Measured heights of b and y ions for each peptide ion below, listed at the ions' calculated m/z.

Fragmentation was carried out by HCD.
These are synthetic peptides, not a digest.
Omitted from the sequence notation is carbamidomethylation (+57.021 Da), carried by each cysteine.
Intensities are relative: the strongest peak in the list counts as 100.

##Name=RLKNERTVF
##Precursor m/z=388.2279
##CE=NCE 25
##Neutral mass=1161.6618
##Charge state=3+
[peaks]
mz 166.086 intensity 52 [y1+]
mz 256.669 intensity 2 [b4++]
mz 265.155 intensity 2 [y2+]
mz 270.192 intensity 5 [b2+]
mz 321.190 intensity 2 [b5++]
mz 398.287 intensity 11 [b3+]
mz 399.241 intensity 7 [b6++]
mz 449.764 intensity 22 [b7++]
mz 499.299 intensity 100 [b8++]
mz 522.303 intensity 6 [y4+]
mz 651.346 intensity 10 [y5+]
mz 765.389 intensity 6 [y6+]

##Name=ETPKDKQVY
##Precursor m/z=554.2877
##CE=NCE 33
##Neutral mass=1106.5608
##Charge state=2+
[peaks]
mz 182.081 intensity 37 [y1+]
mz 231.098 intensity 21 [b2+]
mz 281.150 intensity 21 [y2+]
mz 390.716 intensity 4 [y6++]
mz 409.208 intensity 3 [y3+]
mz 414.217 intensity 4 [b7++]
mz 439.243 intensity 100 [y7++]
mz 463.751 intensity 4 [b8++]
mz 489.766 intensity 11 [y8++]
mz 652.330 intensity 11 [y5+]
mz 699.367 intensity 7 [b6+]
mz 780.425 intensity 14 [y6+]
mz 827.426 intensity 7 [b7+]
mz 877.478 intensity 54 [y7+]

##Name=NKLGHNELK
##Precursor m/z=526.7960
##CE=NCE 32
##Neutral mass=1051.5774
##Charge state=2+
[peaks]
mz 147.113 intensity 32 [y1+]
mz 243.145 intensity 41 [b2+]
mz 260.197 intensity 34 [y2+]
mz 332.680 intensity 2 [b6++]
mz 349.185 intensity 1 [y6++]
mz 356.229 intensity 35 [b3+]
mz 389.239 intensity 3 [y3+]
mz 397.201 intensity 16 [b7++]
mz 405.727 intensity 4 [y7++]
mz 413.251 intensity 5 [b4+]
mz 453.743 intensity 6 [b8++]
mz 469.775 intensity 27 [y8++]
mz 503.282 intensity 16 [y4+]
mz 550.310 intensity 7 [b5+]
mz 640.341 intensity 16 [y5+]
mz 664.353 intensity 16 [b6+]
mz 697.363 intensity 99 [y6+]
mz 793.395 intensity 20 [b7+]
mz 810.447 intensity 100 [y7+]
mz 906.479 intensity 12 [b8+]
mz 938.542 intensity 1 [y8+]

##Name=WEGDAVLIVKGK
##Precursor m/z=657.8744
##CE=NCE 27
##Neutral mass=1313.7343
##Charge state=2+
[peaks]
mz 147.113 intensity 9 [y1+]
mz 204.134 intensity 10 [y2+]
mz 316.129 intensity 41 [b2+]
mz 332.229 intensity 18 [y3+]
mz 373.151 intensity 3 [b3+]
mz 431.298 intensity 18 [y4+]
mz 488.178 intensity 12 [b4+]
mz 500.314 intensity 8 [y10++]
mz 544.382 intensity 13 [y5+]
mz 559.215 intensity 3 [b5+]
mz 564.835 intensity 8 [y11++]
mz 657.466 intensity 22 [y6+]
mz 756.534 intensity 16 [y7+]
mz 771.367 intensity 5 [b7+]
mz 827.571 intensity 13 [y8+]
mz 884.451 intensity 4 [b8+]
mz 942.598 intensity 5 [y9+]
mz 999.620 intensity 100 [y10+]
mz 1128.662 intensity 17 [y11+]
mz 1168.636 intensity 8 [b11+]

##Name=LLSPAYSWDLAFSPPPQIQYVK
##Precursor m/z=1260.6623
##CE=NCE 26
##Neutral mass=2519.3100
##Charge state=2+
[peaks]
mz 409.245 intensity 4 [y3+]
mz 482.297 intensity 1 [b5+]
mz 537.303 intensity 7 [y4+]
mz 645.361 intensity 6 [b6+]
mz 650.387 intensity 3 [y5+]
mz 732.393 intensity 3 [b7+]
mz 875.499 intensity 5 [y7+]
mz 918.472 intensity 3 [b8+]
mz 972.551 intensity 12 [y8+]
mz 1033.499 intensity 7 [b9+]
mz 1069.604 intensity 100 [y9+]
mz 1104.062 intensity 9 [y19++]
mz 1146.583 intensity 4 [b10+]
mz 1147.578 intensity 5 [y20++]
mz 1156.636 intensity 37 [y10+]
mz 1217.620 intensity 7 [b11+]
mz 1303.704 intensity 23 [y11+]
mz 1364.688 intensity 5 [b12+]
mz 1374.742 intensity 15 [y12+]
mz 1451.721 intensity 9 [b13+]
mz 1487.826 intensity 7 [y13+]
mz 1602.853 intensity 6 [y14+]
mz 1788.932 intensity 4 [y15+]
mz 1875.964 intensity 4 [y16+]

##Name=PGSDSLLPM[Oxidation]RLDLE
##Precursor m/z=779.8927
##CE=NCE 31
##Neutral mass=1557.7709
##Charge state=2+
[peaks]
mz 148.060 intensity 5 [y1+]
mz 155.081 intensity 10 [b2+]
mz 242.114 intensity 11 [b3+]
mz 261.145 intensity 4 [y2+]
mz 357.140 intensity 50 [b4+]
mz 444.173 intensity 9 [b5+]
mz 445.226 intensity 2 [y7++]
mz 535.769 intensity 3 [b10++]
mz 557.257 intensity 16 [b6+]
mz 592.311 intensity 4 [b11++]
mz 645.357 intensity 4 [y5+]
mz 649.824 intensity 28 [b12++]
mz 670.341 intensity 30 [b7+]
mz 706.366 intensity 8 [b13++]
mz 792.392 intensity 2 [y6+]
mz 889.445 intensity 100 [y7+]
mz 1002.529 intensity 23 [y8+]
mz 1115.613 intensity 7 [y9+]
mz 1202.645 intensity 11 [y10+]
mz 1298.641 intensity 3 [b12+]
mz 1317.672 intensity 3 [y11+]
mz 1404.704 intensity 3 [y12+]
mz 1461.725 intensity 6 [y13+]

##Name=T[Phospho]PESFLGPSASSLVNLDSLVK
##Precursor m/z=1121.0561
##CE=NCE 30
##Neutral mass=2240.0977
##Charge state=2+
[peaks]
mz 147.113 intensity 9 [y1+]
mz 246.181 intensity 13 [y2+]
mz 279.074 intensity 13 [b2+]
mz 359.265 intensity 5 [y3+]
mz 408.117 intensity 10 [b3+]
mz 446.297 intensity 21 [y4+]
mz 495.149 intensity 7 [b4+]
mz 561.324 intensity 14 [y5+]
mz 642.217 intensity 4 [b5+]
mz 674.408 intensity 11 [y6+]
mz 743.909 intensity 14 [y15++]
mz 755.301 intensity 4 [b6+]
mz 788.451 intensity 40 [y7+]
mz 800.451 intensity 6 [y16++]
mz 887.520 intensity 16 [y8+]
mz 917.501 intensity 13 [y18++]
mz 1000.604 intensity 8 [y9+]
mz 1030.549 intensity 15 [y20++]
mz 1087.636 intensity 18 [y10+]
mz 1174.668 intensity 31 [y11+]
mz 1245.705 intensity 14 [y12+]
mz 1332.737 intensity 9 [y13+]
mz 1429.790 intensity 67 [y14+]
mz 1486.811 intensity 100 [y15+]
mz 1599.895 intensity 25 [y16+]
mz 1746.964 intensity 5 [y17+]
mz 1833.996 intensity 6 [y18+]